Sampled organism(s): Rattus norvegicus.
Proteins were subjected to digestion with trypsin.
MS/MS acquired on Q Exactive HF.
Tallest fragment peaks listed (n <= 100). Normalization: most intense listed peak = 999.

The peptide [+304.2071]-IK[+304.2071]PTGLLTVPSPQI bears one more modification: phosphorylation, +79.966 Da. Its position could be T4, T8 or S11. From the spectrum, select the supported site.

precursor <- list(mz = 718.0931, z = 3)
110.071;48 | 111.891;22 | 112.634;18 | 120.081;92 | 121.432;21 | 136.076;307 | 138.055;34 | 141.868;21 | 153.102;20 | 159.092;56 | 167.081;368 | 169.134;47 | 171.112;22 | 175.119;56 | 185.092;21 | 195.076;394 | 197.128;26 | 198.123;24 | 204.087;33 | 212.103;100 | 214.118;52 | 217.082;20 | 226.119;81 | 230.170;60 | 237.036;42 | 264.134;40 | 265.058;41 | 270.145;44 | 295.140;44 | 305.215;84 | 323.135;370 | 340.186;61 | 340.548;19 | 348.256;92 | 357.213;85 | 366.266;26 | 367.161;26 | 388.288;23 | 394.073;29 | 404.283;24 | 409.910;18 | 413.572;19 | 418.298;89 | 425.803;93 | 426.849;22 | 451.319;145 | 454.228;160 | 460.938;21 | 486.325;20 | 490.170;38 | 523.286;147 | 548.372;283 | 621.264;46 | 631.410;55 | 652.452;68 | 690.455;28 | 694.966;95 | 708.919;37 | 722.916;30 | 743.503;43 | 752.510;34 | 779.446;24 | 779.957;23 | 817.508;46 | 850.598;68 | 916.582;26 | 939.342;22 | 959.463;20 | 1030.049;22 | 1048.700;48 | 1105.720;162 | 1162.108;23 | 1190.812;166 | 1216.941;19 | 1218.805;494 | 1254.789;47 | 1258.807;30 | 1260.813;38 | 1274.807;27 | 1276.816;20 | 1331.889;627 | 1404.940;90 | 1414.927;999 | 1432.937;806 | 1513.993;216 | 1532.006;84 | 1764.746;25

On the basis of y5 at 621.264, b8 at 1432.937 and b9 at 1532.006, the site that fits is S11, not T8. Looking at b6 at 1218.805, b7 at 1331.889 and b8 at 1432.937, the match is with S11, not with T4. The modified residue is S11: [+304.2071]-IK[+304.2071]PTGLLTVPS[+79.9663]PQI.

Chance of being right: 99%
Fragment assignments: VP-28 internal (169.134) | GL internal (171.112) | VP internal (197.128) | PQ-28 internal (198.123) | PQ internal (226.119) | PS[+79.9663] internal (265.058) | cleaved tag (305.215) | y3-17 (340.186) | y3 (357.213) | b1 (418.298) | b2(2+) (425.803) | PS[+79.9663]PQ internal (490.170) | y5-98 (523.286) | y5 (621.264) | K[+304.2071]PT internal (631.410) | b2 (850.598) | b4 (1048.700) | b5 (1105.720) | a6 (1190.812) | b6 (1218.805) | b7 (1331.889) | a8 (1404.940) | b8-18 (1414.927) | b8 (1432.937) | b9-18 (1513.993) | b9 (1532.006)